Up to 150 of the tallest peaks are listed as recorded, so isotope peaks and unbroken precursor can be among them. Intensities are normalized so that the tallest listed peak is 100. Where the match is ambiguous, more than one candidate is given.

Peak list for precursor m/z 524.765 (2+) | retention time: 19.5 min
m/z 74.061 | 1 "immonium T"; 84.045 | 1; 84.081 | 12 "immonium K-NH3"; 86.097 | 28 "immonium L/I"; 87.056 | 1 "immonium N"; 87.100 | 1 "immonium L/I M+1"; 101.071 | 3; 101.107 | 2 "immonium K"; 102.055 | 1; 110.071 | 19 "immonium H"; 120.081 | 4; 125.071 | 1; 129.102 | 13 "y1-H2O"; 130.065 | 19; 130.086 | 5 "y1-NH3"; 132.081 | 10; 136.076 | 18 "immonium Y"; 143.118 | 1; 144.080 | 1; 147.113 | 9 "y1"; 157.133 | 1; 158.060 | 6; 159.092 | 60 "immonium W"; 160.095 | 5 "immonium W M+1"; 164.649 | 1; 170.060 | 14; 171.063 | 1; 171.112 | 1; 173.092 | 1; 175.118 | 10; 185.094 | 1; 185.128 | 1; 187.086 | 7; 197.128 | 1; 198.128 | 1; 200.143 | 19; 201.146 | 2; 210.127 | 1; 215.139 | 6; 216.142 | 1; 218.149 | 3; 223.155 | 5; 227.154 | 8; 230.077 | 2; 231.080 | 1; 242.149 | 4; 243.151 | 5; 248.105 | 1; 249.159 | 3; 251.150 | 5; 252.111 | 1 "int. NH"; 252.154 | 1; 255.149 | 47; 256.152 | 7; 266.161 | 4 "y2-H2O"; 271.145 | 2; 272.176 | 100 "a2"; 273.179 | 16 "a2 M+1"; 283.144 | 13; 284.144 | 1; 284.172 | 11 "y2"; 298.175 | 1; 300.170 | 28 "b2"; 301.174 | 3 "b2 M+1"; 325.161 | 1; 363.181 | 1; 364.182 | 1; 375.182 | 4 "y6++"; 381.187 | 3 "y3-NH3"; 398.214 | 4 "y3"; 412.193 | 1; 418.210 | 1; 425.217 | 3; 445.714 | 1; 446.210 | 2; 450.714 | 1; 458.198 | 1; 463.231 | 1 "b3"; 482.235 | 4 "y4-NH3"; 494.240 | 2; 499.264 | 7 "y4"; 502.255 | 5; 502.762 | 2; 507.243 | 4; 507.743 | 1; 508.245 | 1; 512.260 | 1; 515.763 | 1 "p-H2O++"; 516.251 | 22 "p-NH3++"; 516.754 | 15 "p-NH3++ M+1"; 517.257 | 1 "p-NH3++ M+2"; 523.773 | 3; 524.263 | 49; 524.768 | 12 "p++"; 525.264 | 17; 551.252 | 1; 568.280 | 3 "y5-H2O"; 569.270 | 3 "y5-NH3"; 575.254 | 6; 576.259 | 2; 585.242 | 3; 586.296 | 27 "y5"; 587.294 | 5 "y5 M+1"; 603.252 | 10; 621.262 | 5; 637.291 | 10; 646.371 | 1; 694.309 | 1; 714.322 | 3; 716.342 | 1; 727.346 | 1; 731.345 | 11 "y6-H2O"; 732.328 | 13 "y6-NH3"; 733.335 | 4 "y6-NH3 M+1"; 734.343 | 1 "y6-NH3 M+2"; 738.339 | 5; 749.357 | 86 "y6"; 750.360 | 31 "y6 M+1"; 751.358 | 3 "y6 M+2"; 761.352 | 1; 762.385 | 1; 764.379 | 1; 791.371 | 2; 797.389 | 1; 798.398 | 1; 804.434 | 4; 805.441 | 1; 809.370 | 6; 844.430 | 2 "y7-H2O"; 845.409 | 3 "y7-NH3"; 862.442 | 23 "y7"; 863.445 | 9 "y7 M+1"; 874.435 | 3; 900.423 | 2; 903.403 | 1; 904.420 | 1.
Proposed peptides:
- WLYSTNHK [near certain, 99%]
Formula: C49H69N13O13
Theoretical neutral mass: 1047.5138 Da
Share of listed intensity explained: 61%
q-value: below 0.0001
Observed mass: 1047.515 Da

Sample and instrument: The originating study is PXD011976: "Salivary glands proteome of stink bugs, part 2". Sampled organism(s): Nezara viridula. The sample: material: salivary glands; sex and stage: mature female; extract: soluble protein extract, trypsin digest. Digested with trypsin. Instrument | Q Exactive Plus.